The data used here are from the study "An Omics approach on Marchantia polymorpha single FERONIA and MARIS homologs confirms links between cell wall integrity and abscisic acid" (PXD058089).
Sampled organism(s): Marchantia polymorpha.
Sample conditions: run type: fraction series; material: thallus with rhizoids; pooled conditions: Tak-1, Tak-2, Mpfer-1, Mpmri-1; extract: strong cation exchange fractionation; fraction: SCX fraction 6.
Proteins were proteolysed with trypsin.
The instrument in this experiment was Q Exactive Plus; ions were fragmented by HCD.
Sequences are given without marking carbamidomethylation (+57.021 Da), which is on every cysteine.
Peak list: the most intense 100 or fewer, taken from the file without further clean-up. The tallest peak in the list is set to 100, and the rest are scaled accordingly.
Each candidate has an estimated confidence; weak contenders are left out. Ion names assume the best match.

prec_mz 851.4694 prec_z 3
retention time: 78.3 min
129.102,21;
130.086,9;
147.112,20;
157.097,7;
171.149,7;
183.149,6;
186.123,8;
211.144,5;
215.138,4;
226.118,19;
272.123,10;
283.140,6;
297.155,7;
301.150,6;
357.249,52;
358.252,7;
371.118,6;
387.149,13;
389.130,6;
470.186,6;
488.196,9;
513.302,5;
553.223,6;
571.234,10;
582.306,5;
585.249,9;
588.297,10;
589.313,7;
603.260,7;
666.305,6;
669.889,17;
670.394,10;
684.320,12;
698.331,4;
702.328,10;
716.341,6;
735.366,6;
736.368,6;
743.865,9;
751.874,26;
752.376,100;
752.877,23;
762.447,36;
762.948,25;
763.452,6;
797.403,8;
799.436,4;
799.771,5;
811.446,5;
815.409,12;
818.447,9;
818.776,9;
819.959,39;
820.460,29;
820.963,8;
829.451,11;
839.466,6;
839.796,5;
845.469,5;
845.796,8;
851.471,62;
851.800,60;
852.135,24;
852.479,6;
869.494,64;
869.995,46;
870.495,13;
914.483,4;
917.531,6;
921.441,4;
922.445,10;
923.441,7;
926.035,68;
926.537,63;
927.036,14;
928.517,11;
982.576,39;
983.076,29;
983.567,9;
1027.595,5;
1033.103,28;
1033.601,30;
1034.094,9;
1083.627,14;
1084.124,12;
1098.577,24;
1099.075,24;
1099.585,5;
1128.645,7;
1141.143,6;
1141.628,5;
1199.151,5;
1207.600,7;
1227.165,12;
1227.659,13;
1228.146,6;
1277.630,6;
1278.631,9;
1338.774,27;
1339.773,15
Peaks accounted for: 147.112 y(1)+; 357.249 y(3)+; 829.451 y(7)+; 928.517 y(8)+; 1027.595 y(9)+; 1128.645 y(10)+; 1338.774 y(12)+; 669.889 y(12)++; 762.447 y(14)++; 819.959 y(15)++; 869.494 y(16)++; 926.035 y(17)++; 982.576 y(18)++; 1033.103 y(19)++; 1083.627 y(20)++; 1141.143 y(21)++; 799.436 y(22)+++; 1227.165 y(23)++; 818.447 y(23)+++; 157.097 b(2)+; 272.123 b(3)+; 387.149 b(4)+; 488.196 b(5)+; 702.328 b(7)+; 815.409 b(8)+; 914.483 b(9)+; 1098.577 b(21)++; 130.086 y(1)-NH3+; 811.446 y(7)-H2O+; 917.531 y(17)-NH3++; 470.186 b(5)-H2O+; 571.234 b(6)-H2O+; 684.320 b(7)-H2O+; 797.403 b(8)-H2O+; 129.102 a(2)+; 845.469 precursor-H2O+++; 851.471 precursor+++; 183.149 int(PI-CO); 186.123 int(GK); 211.144 int(PI); 215.138 int(TL); 301.150 int(DGK); 389.130 int(GDDT); 358.252 y(3)+ isotope; 670.394 y(12)++ isotope; 762.948 y(14)++ isotope; 763.452 y(14)++ 2nd isotope; 799.771 y(22)+++ isotope; 818.776 y(23)+++ isotope; 820.460 y(15)++ isotope; 820.963 y(15)++ 2nd isotope; 845.796 precursor-H2O+++ isotope; 851.800 precursor+++ isotope; 852.135 precursor+++ 2nd isotope; 869.995 y(16)++ isotope; 870.495 y(16)++ 2nd isotope; 926.537 y(17)++ isotope; 927.036 y(17)++ 2nd isotope; 983.076 y(18)++ isotope; 1033.601 y(19)++ isotope; 1034.094 y(19)++ 2nd isotope; 1084.124 y(20)++ isotope; 1099.075 b(21)++ isotope; 1099.585 b(21)++ 2nd isotope; 1227.659 y(23)++ isotope; 1339.773 y(12)+ isotope
Likeliest peptide: VGDDTTLLVDGKPITVVSNRDPLK (confidence 99%)
Modifications: none
Molecular formula: C111H190N30O38
Calculated monoisotopic mass: 2551.3857 Da
Precursor error: +0.3 ppm
Bonds covered: 17 of 23
Organism: Marchantia polymorpha
Order not shown by the fragments: G11-K12, P13-I14, S18-D21, P22-L23